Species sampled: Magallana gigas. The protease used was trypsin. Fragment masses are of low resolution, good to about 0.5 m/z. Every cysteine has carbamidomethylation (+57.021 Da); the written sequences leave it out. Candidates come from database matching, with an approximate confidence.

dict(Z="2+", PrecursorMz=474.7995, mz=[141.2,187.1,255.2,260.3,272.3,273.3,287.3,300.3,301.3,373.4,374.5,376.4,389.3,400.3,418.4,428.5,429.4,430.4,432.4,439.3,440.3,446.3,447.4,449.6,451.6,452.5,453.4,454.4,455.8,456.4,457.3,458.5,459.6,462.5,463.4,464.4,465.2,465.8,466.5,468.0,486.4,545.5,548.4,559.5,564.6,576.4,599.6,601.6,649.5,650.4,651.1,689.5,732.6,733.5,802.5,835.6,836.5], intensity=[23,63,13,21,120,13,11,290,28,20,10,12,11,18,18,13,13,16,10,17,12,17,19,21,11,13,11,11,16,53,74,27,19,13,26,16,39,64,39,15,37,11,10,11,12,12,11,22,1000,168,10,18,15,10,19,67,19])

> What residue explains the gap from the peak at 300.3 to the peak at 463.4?
Measured gap 163.1 versus residue mass 163.1: a match to tyrosine (Y).

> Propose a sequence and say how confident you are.
- LWYILLK (secure, 99%)

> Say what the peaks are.
260.3: y2
272.3: a2
300.3: b2
373.4: y3
463.4: b3
465.8: parent-H2O(2+)
486.4: y4
649.5: y5
650.4: y5 isotope
835.6: y6
836.5: y6 isotope

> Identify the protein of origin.
Large ribosomal subunit protein uL29m (CGI_10025661, K1RCJ5), residues 242 to 248; it is shared, with other genes numbering 2.

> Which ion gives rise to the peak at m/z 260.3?
Peak at m/z 260.3, assigned y2: the last 2 residues (LK), charge 1+.